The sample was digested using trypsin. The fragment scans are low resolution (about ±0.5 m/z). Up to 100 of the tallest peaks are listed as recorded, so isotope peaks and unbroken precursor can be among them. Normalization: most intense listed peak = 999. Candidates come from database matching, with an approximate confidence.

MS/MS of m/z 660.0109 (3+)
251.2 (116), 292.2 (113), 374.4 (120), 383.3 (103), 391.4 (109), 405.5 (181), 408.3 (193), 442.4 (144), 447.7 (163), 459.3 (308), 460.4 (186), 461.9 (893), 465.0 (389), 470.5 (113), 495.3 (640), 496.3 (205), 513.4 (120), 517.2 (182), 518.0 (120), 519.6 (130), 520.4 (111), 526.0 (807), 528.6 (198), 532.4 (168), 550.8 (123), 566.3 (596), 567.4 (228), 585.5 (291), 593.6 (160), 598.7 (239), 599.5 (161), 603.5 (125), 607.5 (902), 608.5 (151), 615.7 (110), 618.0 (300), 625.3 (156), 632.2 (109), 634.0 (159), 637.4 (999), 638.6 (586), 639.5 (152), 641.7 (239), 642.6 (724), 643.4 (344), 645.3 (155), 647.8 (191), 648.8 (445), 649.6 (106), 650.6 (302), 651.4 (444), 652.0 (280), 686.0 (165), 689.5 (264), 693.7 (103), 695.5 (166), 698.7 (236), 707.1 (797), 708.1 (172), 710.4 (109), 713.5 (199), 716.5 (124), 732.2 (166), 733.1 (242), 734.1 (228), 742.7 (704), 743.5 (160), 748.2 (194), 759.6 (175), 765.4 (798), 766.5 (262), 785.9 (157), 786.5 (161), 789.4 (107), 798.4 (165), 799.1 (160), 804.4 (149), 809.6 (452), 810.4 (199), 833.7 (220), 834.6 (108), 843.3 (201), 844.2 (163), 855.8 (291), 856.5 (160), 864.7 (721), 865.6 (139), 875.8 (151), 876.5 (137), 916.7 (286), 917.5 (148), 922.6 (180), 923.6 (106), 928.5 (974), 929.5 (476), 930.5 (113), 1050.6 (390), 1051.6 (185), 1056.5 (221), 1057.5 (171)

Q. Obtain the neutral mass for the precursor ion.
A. Result 1977.011 Da; calc: (m/z − 1.00728) × 3.

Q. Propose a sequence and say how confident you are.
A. IHPLAYNLQYQAASNFK (0.99)

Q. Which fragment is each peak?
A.
251.2	b2
408.3	y3
461.9	b8(2+)
465.0	y8(2+)
495.3	y4
496.3	y4 iso1
526.0	b9(2+)
532.4	b5
566.3	y5
567.4	y5 iso1
585.5	y10(2+)
607.5	b10(2+)
637.4	y6
642.6	y11(2+)
695.5	b6
707.1	b12(2+)
742.7	b13(2+)
759.6	y13(2+)
765.4	y7
766.5	y7 iso1
809.6	b7
810.4	b7 iso1
864.7	y15(2+)
916.7	b16(2+)
922.6	b8
923.6	b8 iso1
928.5	y8
929.5	y8 iso1
1050.6	b9
1051.6	b9 iso1
1056.5	y9
1057.5	y9 iso1

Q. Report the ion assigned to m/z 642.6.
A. m/z 642.6 represents y11(2+), namely the last 11 residues (NLQYQAASNFK), charge 2+.

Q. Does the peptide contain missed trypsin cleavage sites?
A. Count: 0.